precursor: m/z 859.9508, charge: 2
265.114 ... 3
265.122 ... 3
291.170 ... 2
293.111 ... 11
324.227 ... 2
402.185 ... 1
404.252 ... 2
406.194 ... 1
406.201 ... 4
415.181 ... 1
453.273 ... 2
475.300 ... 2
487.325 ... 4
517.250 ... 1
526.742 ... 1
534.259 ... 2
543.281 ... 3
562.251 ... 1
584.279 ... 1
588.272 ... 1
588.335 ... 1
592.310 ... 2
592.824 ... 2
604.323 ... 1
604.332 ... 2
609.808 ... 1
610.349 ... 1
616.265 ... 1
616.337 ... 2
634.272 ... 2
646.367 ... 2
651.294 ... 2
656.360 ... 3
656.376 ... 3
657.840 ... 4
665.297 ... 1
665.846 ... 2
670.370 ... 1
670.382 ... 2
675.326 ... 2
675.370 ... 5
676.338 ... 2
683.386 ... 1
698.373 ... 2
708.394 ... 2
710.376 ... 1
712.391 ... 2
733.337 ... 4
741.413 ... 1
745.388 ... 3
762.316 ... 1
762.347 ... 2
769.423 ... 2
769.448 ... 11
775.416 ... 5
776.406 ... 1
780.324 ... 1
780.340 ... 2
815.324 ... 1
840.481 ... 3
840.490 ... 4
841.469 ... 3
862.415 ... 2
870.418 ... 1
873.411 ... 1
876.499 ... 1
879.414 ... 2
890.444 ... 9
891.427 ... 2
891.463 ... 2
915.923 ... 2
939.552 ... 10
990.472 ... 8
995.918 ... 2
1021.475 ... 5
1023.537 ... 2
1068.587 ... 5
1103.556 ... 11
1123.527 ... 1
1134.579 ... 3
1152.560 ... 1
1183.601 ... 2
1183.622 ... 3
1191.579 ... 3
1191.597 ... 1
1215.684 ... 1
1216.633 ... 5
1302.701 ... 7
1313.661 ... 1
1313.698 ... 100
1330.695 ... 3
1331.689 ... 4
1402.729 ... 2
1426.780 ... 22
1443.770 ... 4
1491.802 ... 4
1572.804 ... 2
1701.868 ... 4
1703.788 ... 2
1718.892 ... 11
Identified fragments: 291.170 = y3, 404.252 = y4, 604.332 = y6, 675.370 = y7, 990.472 = y10, 1103.556 = y11, 1216.633 = y12, 1313.698 = y13, 1426.780 = y14, 293.111 = b2, 406.194 = b3, 616.337 = b5, 1572.804 = b15, 543.281 = y11-H2O²⁺, 769.423 = y15-H2O²⁺, 265.122 = a2, 1718.892 = p, 324.227 = internal IPI, 453.273 = internal EIPI
Best hit: YEIPIIEDAAEALGSK (0.99)
Modified residues: none
Chemical formula: C77H123N17O27
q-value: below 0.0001
Measured neutral mass: 1717.887 Da

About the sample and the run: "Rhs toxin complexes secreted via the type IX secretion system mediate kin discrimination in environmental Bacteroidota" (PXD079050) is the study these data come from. Derived from Chryseobacterium nematophagum. Sample details: material: culture supernatant (secreted proteins); time: overnight culture; extract: TCA precipitation. Peptides were generated by digestion with trypsin. MS/MS acquired on timsTOF HT.